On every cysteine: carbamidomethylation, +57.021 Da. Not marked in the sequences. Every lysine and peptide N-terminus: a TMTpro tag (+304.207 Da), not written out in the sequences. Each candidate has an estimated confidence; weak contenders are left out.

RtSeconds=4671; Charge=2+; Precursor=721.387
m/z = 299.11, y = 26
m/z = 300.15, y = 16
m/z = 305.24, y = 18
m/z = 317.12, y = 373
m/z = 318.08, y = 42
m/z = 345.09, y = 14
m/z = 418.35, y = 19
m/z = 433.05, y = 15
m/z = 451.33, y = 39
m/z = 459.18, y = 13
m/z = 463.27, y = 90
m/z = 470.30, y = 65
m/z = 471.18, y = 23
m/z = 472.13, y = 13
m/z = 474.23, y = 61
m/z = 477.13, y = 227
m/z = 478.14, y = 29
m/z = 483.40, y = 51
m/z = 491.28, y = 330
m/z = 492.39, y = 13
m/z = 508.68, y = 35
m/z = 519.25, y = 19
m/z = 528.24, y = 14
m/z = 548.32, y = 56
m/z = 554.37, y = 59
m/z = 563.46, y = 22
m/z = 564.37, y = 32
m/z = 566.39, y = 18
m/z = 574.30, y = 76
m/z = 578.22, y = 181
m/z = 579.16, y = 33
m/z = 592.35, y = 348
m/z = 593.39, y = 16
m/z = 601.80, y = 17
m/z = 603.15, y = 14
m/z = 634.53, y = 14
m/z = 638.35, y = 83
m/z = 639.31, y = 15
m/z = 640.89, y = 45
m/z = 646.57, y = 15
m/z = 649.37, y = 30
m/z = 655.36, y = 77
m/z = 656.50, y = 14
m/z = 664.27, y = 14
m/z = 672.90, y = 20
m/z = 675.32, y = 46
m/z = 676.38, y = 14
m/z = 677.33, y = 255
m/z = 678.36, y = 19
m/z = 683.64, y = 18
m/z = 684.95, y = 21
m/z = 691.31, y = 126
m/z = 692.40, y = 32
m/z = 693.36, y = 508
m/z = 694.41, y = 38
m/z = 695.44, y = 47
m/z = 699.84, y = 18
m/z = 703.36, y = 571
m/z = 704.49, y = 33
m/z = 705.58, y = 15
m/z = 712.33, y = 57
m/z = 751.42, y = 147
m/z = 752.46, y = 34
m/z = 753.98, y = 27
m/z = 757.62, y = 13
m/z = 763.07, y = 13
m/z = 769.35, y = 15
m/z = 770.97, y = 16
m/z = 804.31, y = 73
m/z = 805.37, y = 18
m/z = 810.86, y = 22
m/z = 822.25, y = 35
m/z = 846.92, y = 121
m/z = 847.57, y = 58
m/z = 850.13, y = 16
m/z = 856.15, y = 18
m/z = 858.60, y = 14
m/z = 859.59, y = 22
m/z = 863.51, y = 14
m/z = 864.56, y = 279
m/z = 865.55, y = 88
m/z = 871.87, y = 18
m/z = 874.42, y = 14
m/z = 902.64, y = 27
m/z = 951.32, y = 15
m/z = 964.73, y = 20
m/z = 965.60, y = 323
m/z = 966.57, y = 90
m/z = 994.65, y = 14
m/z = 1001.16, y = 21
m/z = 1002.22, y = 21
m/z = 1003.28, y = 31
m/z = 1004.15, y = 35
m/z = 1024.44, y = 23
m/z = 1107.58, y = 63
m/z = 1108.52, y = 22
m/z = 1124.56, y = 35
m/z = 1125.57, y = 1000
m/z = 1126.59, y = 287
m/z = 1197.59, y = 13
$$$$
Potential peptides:
1. LGYILTCPSN - very high
Mods: only the fixed ones | Calculated mass: 1440.7607 Da | Share of listed intensity explained: 47% | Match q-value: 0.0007 | Neutral mass: 1440.759 Da | Termini: one end was not made by the enzyme | Order not fixed by the main ion series: G2-Y3, P8-N10
Marked peaks:
299.11  y3-H2O
317.12  y3
477.13  y4
478.14  y4 isotope
578.22  y5
579.16  y5 isotope
638.35  b3
639.31  b3 isotope
691.31  y6
692.40  y6 isotope
712.33  p-H2O²⁺
751.42  b4
752.46  b4 isotope
804.31  y7
805.37  y7 isotope
864.56  b5
865.55  b5 isotope
965.60  b6
966.57  b6 isotope
1024.44  y9
1107.58  b7-H2O
1108.52  b7-H2O isotope
1125.57  b7
1126.59  b7 isotope

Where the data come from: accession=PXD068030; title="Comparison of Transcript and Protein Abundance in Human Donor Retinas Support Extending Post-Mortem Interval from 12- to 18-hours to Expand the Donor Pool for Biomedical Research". The sample was taken from Homo sapiens. The sample: material: retina (macular punch inferior to fovea); mixed in multiplex: post-mortem interval 12 h and 18 h, 7 donors; fraction: high pH fraction 31% acetonitrile. Digestion was done with trypsin. Setup: Orbitrap Eclipse, CID. The fragment scans are low resolution (about ±0.5 m/z).